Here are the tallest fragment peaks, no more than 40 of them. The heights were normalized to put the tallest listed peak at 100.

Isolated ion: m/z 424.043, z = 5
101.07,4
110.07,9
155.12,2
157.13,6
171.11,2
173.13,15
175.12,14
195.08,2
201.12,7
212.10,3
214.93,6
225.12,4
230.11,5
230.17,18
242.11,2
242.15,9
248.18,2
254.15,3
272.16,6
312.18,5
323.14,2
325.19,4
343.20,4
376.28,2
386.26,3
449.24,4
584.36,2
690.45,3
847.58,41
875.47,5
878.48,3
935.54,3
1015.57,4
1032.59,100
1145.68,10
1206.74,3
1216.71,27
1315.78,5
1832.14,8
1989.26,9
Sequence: LQTQASATVAIPK(+229.16)EHHR 99%
Mods: a TMT 6/10/11-plex tag on K13
Formula: C89[13C]4H155N28[15N]O27
Theoretical neutral mass: 2115.1752 Da
Cleavages seen: 10 of 16
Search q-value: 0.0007
Organism: Homo sapiens
Order taken from the database: L1-Q2, Q4-T8, K13-E14
Fragment ions:
| m/z | ion |
|---|---|
| 101.07 | Q immonium |
| 110.07 | H immonium |
| 171.11 | int. VA |
| 173.13 | int. TV-CO |
| 175.12 | y(1) |
| 201.12 | int. TV |
| 212.10 | int. QT-H2O |
| 225.12 | y(3)++ |
| 230.11 | int. QT |
| 230.17 | cleaved tag |
| 242.15 | b(2) |
| 254.15 | int. ATV-H2O |
| 272.16 | int. ATV |
| 312.18 | y(2) |
| 325.19 | b(3)-H2O |
| 343.20 | b(3) |
| 449.24 | y(3) |
| 584.36 | int. PK(+229.16)E |
| 935.54 | y(5) |
| 1015.57 | y(6)-NH3 |
| 1032.59 | y(6) |
| 1145.68 | y(7) |
| 1216.71 | y(8) |
| 1315.78 | y(9) |

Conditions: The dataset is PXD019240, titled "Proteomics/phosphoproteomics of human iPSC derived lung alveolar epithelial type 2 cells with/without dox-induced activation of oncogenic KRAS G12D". The origin of the sample is Homo sapiens. The sample: strain: iPSC line with NKX2-1 GFP and SFTPC tdTomato reporters; material: iPSC-derived alveolar epithelial type 2 cells; genotype: doxycycline-inducible KRAS G12D in AAVS1; extract: whole proteome; tmt mix: doxycycline vs vehicle. Protease for the digest: trypsin. Source instrument: Q Exactive HF-X. Charge deconvolution was applied to those fragments whose charge was readable.